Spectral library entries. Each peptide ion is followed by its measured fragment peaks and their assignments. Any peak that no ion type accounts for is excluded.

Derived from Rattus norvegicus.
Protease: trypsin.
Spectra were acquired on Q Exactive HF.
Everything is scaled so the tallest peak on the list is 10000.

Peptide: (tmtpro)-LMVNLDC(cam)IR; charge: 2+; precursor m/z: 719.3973
<pre>
1437.79  10000 prec+
448.23  3860 y3+
1020.50  1675 y8+
175.12  1427 y1+
990.56  1370 b6+
762.45  1281 b4+
418.30  1137 b1+
549.34  1074 b2+
648.41  776 b3+
889.46  723 y7+
790.39  585 y6+
390.30  543 a1+
305.21  530 whole tag
773.36  466 y6-NH3+
1150.59  368 b7+
431.21  342 y3-NH3+
875.53  300 b5+
563.26  286 y4+
288.20  251 y2+
271.18  242 y2-NH3+
158.09  239 y1-NH3+
546.23  239 y4-NH3+
676.34  233 y5+
1122.60  183 a7+
710.88  168 prec-NH3++
345.16  147 MVN internal
389.15  139 LDC(cam) internal
343.16  124 NLD internal
620.41  123 a3+
</pre>
Match probability: 99%

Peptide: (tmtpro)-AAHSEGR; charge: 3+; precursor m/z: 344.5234
<pre>
110.07  10000 imm(H)
448.21  4885 y4+
447.29  4463 b2+
376.25  3726 b1+
232.14  1862 y2+
567.26  1272 y5-H2O+
656.31  1230 y6+
293.14  818 y5++
419.29  812 a2+
585.27  809 y5+
338.52  770 prec-H2O+++
175.12  768 y1+
361.18  669 y3+
305.21  666 whole tag
348.26  643 a1+
158.09  643 y1-NH3+
215.11  522 y2-NH3+
556.35  433 a3+
209.10  423 AH internal
189.09  349 SE-CO internal
225.10  331 HS internal
336.19  315 b4++
217.08  278 SE internal
112.09  256 imm(R-NH3)
431.19  253 y4-NH3+
292.68  210 b3++
319.65  200 y6-H2O++
430.20  190 y4-H2O+
638.30  145 y6-H2O+
274.10  140 SEG internal
</pre>
Match probability: 99%

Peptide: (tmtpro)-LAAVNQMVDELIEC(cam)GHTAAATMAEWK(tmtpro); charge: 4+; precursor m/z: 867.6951
<pre>
451.32  10000 y1+
637.40  7273 y2+
901.54  6842 b6+
659.44  5806 b4+
560.37  4650 b3+
1032.58  4020 b7+
2482.24  4012 b21-H2O+
766.44  3029 y3+
773.48  2937 b5+
2328.16  2937 b19+
837.48  2818 y4+
159.09  2532 imm(W)
2399.20  2261 b20+
1131.65  2174 b8+
2257.13  1866 b18+
2186.09  1706 b17+
1375.72  1314 b10+
620.37  1218 y2-NH3+
243.11  1186 NQ internal
489.34  1165 b2+
2239.12  1149 b18-H2O+
418.30  1050 b1+
1488.81  993 b11+
1246.68  930 b9+
2500.24  897 b21+
305.21  882 whole tag
2085.04  810 b16+
2057.04  784 a16+
748.43  657 y3-H2O+
2168.08  647 b17-H2O+
968.52  623 y5+
2311.15  589 b19-NH3+
1601.89  577 b12+
884.52  553 b6-NH3+
2337.11  513 y18+
201.09  501 AE internal
110.07  494 imm(H)
1979.96  459 y15+
2613.27  434 b22-H2O+
</pre>
Match probability: 99%

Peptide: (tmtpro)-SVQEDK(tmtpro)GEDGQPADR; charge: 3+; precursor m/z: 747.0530
<pre>
643.32  10000 y6+
175.12  5100 y1+
1376.71  4264 y10+
1596.84  3790 b9+
863.44  3093 b5+
1781.92  2734 b11+
458.24  2288 y4+
944.41  1537 y9+
1491.74  1367 y11+
758.34  1325 y7+
1620.78  1200 y12+
392.25  1175 b1+
441.21  1175 y4-NH3+
1753.92  1013 a11+
1748.84  985 y13+
1847.91  935 y14+
491.31  905 b2+
1295.74  870 b6+
619.37  786 b3+
1653.86  758 b10+
305.21  748 whole tag
1481.81  682 b8+
1731.82  508 y13-NH3+
</pre>
Match probability: 99%